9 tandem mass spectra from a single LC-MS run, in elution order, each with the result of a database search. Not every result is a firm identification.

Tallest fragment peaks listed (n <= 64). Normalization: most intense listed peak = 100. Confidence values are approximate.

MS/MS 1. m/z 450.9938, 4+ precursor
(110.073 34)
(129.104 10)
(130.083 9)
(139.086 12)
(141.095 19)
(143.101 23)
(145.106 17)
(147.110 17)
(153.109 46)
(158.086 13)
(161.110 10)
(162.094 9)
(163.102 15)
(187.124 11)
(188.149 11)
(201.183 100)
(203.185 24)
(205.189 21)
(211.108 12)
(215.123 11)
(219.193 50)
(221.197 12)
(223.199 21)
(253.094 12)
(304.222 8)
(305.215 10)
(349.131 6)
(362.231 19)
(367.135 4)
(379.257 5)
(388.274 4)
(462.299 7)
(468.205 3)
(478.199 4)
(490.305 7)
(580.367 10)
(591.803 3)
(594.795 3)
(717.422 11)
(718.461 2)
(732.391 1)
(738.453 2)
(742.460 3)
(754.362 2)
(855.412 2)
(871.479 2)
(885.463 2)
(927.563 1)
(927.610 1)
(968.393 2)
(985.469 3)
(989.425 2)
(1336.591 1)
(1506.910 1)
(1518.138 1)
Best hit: [iTRAQ8plex]-GQENDHVHEK[iTRAQ8plex]
How sure: toss-up, 40%
Other contenders: none close
Assignments: 110.073 [imm H], 305.215 [intact tag], 362.231 [b1], 462.299 [a2], 580.367 [y2], 591.803 [y7^2], 717.422 [y3], 985.469 [b6]

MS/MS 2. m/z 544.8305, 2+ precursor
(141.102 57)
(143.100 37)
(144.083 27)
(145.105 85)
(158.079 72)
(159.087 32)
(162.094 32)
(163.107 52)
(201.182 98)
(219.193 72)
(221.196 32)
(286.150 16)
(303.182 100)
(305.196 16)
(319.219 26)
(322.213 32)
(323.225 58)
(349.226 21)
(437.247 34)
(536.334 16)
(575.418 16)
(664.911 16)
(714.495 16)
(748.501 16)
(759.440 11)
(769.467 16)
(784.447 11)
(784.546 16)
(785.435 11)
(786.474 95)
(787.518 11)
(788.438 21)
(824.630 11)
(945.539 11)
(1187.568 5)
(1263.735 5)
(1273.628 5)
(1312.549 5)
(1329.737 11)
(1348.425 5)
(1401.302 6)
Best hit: no peptide assigned

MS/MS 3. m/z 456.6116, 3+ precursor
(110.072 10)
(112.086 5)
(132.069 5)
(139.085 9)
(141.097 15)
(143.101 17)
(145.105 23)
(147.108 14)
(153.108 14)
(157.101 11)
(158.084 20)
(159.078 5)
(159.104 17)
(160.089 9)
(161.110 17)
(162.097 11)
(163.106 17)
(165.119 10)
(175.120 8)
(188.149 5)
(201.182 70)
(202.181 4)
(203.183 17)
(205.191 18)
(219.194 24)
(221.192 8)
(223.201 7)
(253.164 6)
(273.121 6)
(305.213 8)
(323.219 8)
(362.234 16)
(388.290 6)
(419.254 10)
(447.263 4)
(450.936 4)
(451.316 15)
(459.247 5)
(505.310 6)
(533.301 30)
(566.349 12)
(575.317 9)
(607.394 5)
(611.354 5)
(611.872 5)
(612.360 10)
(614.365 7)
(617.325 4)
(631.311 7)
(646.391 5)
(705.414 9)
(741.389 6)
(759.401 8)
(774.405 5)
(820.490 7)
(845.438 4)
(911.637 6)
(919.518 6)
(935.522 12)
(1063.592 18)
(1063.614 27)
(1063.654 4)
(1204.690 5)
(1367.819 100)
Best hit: [iTRAQ8plex]-GGNLRDK[iTRAQ8plex]
How sure: very likely, 85%
Other contenders: none close
Matched intensity: 27%
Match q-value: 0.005
Assignments: 112.086 [imm R-NH3], 305.213 [intact tag], 362.234 [b1], 419.254 [b2], 450.936 [precursor-NH3^3], 451.316 [y1], 505.310 [a3], 533.301 [b3], 566.349 [y2], 646.391 [b4], 705.414 [y3-NH3], 1367.819 [precursor]

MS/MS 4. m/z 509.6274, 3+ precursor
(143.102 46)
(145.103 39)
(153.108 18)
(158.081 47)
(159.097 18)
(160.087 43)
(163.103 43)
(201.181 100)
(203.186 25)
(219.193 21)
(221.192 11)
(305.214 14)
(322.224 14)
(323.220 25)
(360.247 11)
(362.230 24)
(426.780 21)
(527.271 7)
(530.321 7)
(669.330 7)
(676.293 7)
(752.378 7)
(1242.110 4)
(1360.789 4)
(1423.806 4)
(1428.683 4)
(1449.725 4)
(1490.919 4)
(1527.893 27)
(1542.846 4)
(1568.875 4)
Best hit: none found

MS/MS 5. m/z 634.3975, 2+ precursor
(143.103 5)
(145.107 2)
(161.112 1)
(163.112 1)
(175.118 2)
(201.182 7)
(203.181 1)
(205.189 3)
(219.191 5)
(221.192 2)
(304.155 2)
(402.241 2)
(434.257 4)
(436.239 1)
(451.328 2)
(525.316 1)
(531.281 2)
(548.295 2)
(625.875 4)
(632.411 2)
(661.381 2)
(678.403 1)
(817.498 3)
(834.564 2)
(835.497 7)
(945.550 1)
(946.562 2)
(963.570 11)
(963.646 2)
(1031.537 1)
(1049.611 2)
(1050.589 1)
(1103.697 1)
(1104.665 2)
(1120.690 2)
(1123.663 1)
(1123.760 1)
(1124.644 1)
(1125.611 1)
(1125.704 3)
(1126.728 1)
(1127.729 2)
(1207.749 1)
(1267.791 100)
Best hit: unidentified

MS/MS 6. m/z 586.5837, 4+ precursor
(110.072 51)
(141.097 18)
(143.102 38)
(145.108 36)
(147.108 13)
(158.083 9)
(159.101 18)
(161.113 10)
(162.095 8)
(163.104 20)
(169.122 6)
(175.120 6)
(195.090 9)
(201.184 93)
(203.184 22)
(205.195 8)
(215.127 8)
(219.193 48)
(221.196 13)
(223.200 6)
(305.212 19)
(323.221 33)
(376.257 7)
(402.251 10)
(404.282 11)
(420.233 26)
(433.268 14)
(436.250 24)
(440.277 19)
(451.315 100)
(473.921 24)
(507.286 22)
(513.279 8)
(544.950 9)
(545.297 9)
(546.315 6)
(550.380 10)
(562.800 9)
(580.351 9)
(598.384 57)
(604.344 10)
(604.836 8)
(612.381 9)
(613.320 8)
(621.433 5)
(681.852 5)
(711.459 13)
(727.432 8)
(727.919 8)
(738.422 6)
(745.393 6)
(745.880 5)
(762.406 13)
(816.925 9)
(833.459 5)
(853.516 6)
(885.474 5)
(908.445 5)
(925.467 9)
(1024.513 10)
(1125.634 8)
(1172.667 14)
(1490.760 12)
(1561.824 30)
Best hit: no confident match

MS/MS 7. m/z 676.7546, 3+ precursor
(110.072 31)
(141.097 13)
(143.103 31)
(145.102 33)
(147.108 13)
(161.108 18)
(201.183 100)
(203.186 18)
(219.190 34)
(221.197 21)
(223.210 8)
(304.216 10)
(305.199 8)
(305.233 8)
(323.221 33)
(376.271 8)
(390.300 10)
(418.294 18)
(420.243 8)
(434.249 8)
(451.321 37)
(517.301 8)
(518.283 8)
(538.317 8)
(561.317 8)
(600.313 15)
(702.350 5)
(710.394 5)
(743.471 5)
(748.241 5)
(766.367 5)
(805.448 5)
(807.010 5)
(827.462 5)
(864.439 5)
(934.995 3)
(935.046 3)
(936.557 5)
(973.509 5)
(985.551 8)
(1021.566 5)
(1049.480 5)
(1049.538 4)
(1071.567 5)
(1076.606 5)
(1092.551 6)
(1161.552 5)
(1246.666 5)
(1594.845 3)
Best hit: unassigned

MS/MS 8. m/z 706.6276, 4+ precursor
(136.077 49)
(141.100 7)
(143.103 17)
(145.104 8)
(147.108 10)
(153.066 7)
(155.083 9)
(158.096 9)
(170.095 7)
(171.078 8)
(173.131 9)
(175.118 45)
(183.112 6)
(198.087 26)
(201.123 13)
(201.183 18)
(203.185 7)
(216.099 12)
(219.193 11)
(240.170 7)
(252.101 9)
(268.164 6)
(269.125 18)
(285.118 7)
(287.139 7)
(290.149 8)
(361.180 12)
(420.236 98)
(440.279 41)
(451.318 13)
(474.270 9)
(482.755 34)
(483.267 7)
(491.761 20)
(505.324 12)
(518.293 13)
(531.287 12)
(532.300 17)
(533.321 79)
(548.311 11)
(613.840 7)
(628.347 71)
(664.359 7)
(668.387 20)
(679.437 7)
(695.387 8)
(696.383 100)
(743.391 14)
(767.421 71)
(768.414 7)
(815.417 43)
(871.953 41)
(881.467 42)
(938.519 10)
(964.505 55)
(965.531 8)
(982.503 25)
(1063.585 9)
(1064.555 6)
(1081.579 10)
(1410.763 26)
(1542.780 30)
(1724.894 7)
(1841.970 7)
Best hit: no peptide assigned

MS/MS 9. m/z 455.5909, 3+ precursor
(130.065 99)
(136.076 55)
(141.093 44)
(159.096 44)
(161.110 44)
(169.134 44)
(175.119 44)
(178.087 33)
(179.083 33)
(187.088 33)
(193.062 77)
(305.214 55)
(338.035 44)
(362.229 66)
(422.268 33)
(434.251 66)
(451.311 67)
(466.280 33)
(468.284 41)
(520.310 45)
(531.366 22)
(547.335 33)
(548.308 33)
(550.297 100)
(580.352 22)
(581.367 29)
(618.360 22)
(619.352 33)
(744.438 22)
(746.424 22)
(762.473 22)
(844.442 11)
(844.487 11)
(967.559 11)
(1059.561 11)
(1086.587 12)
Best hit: [iTRAQ8plex]-GWAPVFLDR
How sure: likely, 70%
Other contenders: none close
Assignments: 175.119 [y1], 305.214 [intact tag], 362.229 [b1], 520.310 [a2], 548.308 [b2], 550.297 [y4], 619.352 [b3], 746.424 [y6]

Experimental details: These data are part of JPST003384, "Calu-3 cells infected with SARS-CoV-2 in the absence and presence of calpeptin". This sample is of Homo sapiens origin. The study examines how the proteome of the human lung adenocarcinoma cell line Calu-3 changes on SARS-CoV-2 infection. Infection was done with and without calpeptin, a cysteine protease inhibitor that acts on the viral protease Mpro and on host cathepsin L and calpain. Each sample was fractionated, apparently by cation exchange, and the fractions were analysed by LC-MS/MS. Recorded for this sample: strain: Calu-3; material: cells. The protease used was trypsin. Data were collected on TripleTOF 5600.